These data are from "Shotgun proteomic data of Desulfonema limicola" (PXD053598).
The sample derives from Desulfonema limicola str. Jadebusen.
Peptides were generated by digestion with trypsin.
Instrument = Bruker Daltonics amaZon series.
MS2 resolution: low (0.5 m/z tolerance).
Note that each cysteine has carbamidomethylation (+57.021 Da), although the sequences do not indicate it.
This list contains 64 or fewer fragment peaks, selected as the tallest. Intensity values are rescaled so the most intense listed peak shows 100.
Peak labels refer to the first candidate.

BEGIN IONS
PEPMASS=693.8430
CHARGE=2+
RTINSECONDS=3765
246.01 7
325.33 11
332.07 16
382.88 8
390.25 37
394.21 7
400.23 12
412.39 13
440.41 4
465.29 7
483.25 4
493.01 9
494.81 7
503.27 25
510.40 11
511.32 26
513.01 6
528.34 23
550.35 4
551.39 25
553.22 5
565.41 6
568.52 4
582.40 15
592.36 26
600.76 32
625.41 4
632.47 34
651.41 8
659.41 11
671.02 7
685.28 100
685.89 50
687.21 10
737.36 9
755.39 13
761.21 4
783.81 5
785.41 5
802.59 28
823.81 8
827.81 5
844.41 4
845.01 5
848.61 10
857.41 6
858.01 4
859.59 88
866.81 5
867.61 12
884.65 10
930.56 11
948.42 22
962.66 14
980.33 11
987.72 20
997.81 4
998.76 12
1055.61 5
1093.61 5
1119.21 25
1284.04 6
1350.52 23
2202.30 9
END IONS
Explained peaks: 390.25 (y4), 400.23 (b4), 440.41 (b5-NH3), 503.27 (y5), 510.40 (b6-H2O), 511.32 (b6-NH3), 528.34 (b6), 551.39 (y12²⁺), 568.52 (b7-NH3), 600.76 (y13²⁺), 625.41 (b8-NH3), 632.47 (y6), 685.28 (p-H2O²⁺), 737.36 (b9-H2O), 755.39 (b9), 785.41 (y8-NH3), 802.59 (y8), 859.59 (y9), 867.61 (b10-NH3), 884.65 (b10), 930.56 (y10), 987.72 (y11), 997.81 (b11), 1093.61 (b13-H2O)
Peptide call: ADVNGAGGLEIGGEK (99%)
PTMs: none
Monoisotopic mass: 1385.6787 Da
Precursor error: -5.2 ppm
Explained intensity: 56%
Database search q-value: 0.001
Observed mass: 1385.671 Da
Order taken from the database: A1-D2, G8-L9, G12-K15